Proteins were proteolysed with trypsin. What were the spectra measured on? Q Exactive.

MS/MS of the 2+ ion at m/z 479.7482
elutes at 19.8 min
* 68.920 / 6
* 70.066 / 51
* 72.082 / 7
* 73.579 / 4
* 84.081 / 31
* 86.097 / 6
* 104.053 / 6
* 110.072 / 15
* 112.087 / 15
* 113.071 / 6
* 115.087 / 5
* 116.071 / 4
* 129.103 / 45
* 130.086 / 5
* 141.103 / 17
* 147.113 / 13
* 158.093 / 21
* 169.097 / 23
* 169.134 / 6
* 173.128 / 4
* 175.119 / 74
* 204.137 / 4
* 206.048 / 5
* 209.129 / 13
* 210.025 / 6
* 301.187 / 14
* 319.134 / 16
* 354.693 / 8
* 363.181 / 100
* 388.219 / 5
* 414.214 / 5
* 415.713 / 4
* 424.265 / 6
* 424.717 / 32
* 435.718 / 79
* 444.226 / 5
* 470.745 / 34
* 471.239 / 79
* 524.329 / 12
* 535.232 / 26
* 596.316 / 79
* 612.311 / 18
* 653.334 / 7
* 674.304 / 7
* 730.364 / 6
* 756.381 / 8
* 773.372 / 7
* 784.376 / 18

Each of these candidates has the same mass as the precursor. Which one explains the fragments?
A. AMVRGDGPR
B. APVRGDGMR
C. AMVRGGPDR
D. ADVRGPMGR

B

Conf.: 99%
Explained peaks: 70.07 -> immonium P | 72.08 -> immonium V | 104.05 -> immonium M | 112.09 -> immonium R-NH3 | 141.10 -> a2 | 158.09 -> y1-NH3 | 169.10 -> b2 | 175.12 -> y1 | 363.18 -> y3 | 424.27 -> b4 | 435.72 -> y8-NH3 2+ | 444.23 -> y8 2+ | 470.75 -> parent-H2O 2+ | 471.24 -> parent-NH3 2+ | 535.23 -> y5 | 596.32 -> b6 | 653.33 -> b7 | 674.30 -> y6-NH3 | 756.38 -> a8 | 773.37 -> y7-NH3 | 784.38 -> b8